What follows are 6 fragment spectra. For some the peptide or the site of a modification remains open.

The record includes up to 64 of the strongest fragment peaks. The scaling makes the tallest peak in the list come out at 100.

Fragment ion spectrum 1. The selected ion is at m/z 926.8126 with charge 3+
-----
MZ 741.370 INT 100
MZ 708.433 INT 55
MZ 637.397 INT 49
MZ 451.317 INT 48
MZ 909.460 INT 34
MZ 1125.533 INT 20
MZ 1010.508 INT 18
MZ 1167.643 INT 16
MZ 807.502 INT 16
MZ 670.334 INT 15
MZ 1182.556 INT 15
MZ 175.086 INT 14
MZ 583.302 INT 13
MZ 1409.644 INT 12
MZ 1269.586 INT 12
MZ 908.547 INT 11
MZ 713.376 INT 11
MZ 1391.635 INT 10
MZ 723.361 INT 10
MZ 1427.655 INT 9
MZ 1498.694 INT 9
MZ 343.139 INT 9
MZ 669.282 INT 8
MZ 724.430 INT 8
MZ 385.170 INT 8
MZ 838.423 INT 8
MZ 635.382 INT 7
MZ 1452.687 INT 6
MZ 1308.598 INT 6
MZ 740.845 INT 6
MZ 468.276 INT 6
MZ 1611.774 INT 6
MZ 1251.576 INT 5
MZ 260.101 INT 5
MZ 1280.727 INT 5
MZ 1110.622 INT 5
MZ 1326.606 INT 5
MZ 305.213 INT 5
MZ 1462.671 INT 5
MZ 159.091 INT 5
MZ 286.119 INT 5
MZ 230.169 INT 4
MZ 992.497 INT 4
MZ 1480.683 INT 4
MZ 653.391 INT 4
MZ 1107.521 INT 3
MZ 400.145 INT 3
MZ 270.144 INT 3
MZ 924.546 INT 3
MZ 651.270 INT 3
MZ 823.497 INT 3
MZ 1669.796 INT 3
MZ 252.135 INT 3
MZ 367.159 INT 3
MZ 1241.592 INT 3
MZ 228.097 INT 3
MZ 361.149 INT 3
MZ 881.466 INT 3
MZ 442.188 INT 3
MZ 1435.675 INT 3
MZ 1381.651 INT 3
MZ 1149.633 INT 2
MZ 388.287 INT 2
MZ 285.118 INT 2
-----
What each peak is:
  451.317 y1 +K[TMTpro]
  637.397 y2 +W
  708.433 y3 +A
  807.502 y4 +V
  908.547 y5 +T
  1110.622 y6 +W[Oxidation]
  1167.643 y7 +G
  1280.727 y8 +L
  468.276 b1 +[TMTpro]-Y
  583.302 b2 +D
  670.334 b3 +S
  741.370 b4 +A
  838.423 b5 +P
  909.460 b6 +A
  1010.508 b7 +T
  1125.533 b8 +D
  1182.556 b9 +G
  1269.586 b10 +S
  1326.606 b11 +G
  1427.655 b12 +T
  1498.694 b13 +A
  1611.774 b14 +L
  1149.633 y7-H2O
  723.361 b4-H2O
  992.497 b7-H2O
  1107.521 b8-H2O
  1251.576 b10-H2O
  1308.598 b11-H2O
  1409.644 b12-H2O
  1480.683 b13-H2O
  713.376 a4
  881.466 a6
  1241.592 a10
  252.135 internal PAT-H2O
  260.101 internal GW[Oxidation]
  270.144 internal PAT
  343.139 internal GW[Oxidation]T-H2O
  361.149 internal GW[Oxidation]T
  385.170 internal PATD
  442.188 internal PATDG
  159.091 immonium W
  305.213 cleaved tag
Matches:
1. [TMTpro]-YDSAPATDGSGTALGW[Oxidation]TVAWK[TMTpro], probability 75%
2. other, probability 25%

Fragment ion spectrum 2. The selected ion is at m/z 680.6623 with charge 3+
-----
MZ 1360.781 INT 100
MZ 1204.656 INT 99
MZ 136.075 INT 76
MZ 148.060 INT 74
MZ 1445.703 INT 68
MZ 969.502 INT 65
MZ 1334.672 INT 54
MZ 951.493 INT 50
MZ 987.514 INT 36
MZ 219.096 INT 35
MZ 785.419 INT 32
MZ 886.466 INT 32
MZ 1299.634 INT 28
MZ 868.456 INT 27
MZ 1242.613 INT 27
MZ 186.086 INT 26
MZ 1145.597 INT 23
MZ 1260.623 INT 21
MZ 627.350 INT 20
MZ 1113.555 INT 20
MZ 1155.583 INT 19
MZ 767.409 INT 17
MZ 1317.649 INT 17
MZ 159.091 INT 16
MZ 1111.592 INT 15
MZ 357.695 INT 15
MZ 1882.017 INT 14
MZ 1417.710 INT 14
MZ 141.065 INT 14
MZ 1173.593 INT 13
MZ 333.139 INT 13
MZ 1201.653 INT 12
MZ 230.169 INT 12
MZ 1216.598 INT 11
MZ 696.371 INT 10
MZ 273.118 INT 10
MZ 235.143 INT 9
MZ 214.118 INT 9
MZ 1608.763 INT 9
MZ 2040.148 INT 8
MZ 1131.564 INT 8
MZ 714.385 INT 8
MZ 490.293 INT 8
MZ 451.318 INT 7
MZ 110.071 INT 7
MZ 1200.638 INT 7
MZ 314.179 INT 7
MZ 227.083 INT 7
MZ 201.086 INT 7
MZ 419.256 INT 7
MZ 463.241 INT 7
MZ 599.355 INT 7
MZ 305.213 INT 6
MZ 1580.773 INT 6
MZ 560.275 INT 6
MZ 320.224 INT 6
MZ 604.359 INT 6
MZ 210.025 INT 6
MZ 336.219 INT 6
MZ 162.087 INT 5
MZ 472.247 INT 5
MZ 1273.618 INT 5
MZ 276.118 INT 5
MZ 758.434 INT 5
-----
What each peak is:
  148.060 y1 +E
  219.096 y2 +A
  276.118 y3 +G
  333.139 y4 +G
  419.256 b1 +[TMTpro]-N
  490.293 b2 +A
  627.350 b3 +H
  314.179 b3 2+
  714.385 b4 +S
  357.695 b4 2+
  785.419 b5 +A
  886.466 b6 +T
  987.514 b7 +T
  1173.593 b8 +W
  1260.623 b9 +S
  1317.649 b10 +G
  1445.703 b11 +Q
  1608.763 b12 +Y
  201.086 y2-H2O
  696.371 b4-H2O
  767.409 b5-H2O
  868.456 b6-H2O
  969.502 b7-H2O
  1155.583 b8-H2O
  1242.613 b9-H2O
  1299.634 b10-H2O
  599.355 a3
  1145.597 a8
  1417.710 a11
  1580.773 a12
  186.086 internal GQ
  214.118 internal VGG
  273.118 internal SGQ
  110.071 immonium H
  136.075 immonium Y
  159.091 immonium W
  305.213 cleaved tag
Matches:
1. [TMTpro]-NAHSATTWSGQYVGGAE, probability 99%
Theoretical neutral mass: 2038.9669 Da | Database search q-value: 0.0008 | Residues whose order the peaks leave open: none

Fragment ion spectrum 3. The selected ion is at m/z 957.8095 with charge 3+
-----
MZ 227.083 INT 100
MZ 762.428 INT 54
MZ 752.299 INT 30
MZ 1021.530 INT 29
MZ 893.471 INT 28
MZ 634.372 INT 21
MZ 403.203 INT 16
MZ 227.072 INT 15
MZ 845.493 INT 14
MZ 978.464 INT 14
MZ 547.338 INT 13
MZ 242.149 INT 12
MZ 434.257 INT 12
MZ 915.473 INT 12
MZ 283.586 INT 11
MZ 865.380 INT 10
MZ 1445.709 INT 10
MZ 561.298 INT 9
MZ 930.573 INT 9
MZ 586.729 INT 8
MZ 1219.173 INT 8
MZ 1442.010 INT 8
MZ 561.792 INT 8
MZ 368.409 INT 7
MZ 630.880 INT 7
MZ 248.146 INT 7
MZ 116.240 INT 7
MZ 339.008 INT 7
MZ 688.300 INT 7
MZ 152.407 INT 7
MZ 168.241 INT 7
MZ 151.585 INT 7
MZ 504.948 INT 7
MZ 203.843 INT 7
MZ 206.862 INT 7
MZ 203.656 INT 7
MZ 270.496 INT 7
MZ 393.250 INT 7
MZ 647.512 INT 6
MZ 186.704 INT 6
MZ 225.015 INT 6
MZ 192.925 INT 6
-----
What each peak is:
  403.203 y3 +NNR
  752.299 y6 +SM[Oxidation]D
  865.380 y7 +L
  978.464 y8 +I
  434.257 b1 +[TMTpro]-E
  547.338 b2 +L
  634.372 b3 +S
  762.428 b4 +Q
  893.471 b5 +M
  1021.530 b6 +Q
  688.300 y6-CH4SO
Matches:
1. [TMTpro]-ELSQMQTQISETNVILSM[Oxidation]DNNR, probability 90%
Theoretical neutral mass: 2870.4075 Da | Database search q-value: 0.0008 | Residues whose order the peaks leave open: T7-V14, S17-D19, N20-R22

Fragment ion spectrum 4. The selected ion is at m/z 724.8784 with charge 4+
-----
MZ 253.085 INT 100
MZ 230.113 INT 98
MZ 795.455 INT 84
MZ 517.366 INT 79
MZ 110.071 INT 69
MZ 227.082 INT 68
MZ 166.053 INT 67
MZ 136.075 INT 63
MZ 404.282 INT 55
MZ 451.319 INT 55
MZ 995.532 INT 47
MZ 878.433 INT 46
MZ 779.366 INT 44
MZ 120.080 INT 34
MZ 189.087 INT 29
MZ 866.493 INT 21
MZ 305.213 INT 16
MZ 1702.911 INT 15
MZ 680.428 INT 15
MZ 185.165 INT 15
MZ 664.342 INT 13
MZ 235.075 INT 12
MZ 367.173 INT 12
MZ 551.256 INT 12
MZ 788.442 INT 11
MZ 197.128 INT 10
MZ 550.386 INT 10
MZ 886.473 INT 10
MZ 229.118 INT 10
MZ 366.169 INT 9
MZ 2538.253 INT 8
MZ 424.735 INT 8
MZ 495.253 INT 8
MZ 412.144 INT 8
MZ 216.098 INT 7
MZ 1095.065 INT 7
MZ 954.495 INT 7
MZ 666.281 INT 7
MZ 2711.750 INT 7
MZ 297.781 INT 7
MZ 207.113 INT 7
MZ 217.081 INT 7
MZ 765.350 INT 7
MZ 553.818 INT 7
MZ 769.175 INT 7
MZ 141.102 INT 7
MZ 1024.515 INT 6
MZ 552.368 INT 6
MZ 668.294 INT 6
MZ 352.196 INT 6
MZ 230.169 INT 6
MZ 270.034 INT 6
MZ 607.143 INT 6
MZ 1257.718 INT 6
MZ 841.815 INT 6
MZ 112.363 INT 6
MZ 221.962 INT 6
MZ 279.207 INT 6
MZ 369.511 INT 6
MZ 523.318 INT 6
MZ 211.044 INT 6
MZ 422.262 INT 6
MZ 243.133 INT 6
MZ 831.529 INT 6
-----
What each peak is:
  166.053 y1 +M[Oxidation]
  253.085 y2 +S
  366.169 y3 +L
  404.282 b1 +[TMTpro]-V
  517.366 b2 +L
  680.428 b3 +Y
  795.455 b4 +D
  866.493 b5 +A
  995.532 b6 +E
  189.087 y2-CH4SO
  235.075 y2-H2O
  216.098 internal SQ
  217.081 internal TD
  243.133 internal EI
  110.071 immonium H
  136.075 immonium Y
  305.213 cleaved tag
Matches:
1. [TMTpro]-VLYDAEISQIHQSVTDTNVILSM[Oxidation], probability 90%
Theoretical neutral mass: 2895.4860 Da | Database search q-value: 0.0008 | Residues whose order the peaks leave open: I7-I20

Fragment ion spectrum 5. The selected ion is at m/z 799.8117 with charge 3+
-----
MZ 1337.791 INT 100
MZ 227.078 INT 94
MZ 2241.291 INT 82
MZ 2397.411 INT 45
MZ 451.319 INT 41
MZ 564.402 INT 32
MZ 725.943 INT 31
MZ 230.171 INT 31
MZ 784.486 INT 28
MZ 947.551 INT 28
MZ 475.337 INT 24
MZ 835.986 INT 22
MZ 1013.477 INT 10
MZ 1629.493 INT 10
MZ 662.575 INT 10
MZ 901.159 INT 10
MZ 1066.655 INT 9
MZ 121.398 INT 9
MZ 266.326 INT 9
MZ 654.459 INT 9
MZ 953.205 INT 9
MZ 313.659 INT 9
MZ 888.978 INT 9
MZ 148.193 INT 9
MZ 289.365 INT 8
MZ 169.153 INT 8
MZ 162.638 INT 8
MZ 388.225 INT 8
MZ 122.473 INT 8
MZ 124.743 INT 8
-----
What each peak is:
  451.319 y1 +K[TMTpro]
  564.402 y2 +L
  784.486 y4 +GY
  947.551 y5 +Y
  475.337 b3 2+ +[TMTpro]-K[TMTpro]VL
  1337.791 b7
  725.943 b8 2+ +L
  835.986 b10 2+ +YG
  2397.411 precursor
Matches:
1. [TMTpro]-K[TMTpro]VLGTDDLYGYLK[TMTpro], probability 99%
Theoretical neutral mass: 2396.4137 Da | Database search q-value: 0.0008 | Residues whose order the peaks leave open: K1-L3, G4-D7

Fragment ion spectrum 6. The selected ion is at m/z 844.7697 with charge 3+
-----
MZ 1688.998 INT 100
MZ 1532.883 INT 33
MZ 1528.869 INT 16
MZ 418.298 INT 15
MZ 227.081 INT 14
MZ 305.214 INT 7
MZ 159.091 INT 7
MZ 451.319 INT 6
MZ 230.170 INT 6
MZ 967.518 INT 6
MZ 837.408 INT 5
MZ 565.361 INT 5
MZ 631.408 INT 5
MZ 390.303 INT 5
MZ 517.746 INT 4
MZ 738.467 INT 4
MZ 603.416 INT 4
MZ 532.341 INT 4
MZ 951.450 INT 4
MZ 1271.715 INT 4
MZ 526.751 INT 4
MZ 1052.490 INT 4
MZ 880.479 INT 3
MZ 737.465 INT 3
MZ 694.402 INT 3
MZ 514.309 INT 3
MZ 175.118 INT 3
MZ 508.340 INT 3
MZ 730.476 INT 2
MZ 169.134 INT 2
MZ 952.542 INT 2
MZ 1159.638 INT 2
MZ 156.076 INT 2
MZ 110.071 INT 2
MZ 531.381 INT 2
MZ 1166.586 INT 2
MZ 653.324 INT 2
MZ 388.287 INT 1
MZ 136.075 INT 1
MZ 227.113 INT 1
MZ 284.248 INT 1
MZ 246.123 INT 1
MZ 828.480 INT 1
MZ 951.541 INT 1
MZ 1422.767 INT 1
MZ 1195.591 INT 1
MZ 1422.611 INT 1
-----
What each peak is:
  451.319 y1 +K[TMTpro]
  565.361 y2 +N
  694.402 y3 +E
  880.479 y4 +W
  967.518 y5 +S
  837.408 b4
  951.450 b5 +N
  1052.490 b6 +T
  159.091 immonium W
  305.214 cleaved tag
Matches:
1. [TMTpro]-W[Oxidation]NTDNTLGTEISWENK[TMTpro], probability 35%
2. other, probability 65%

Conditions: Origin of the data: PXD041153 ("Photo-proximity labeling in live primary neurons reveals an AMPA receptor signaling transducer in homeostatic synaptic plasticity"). Material from Rattus norvegicus was analysed. Protease used: trypsin. Acquisition instrument: Orbitrap Exploris 480. Processing: isotope clusters collapsed and converted to charge 1; other peaks left as measured.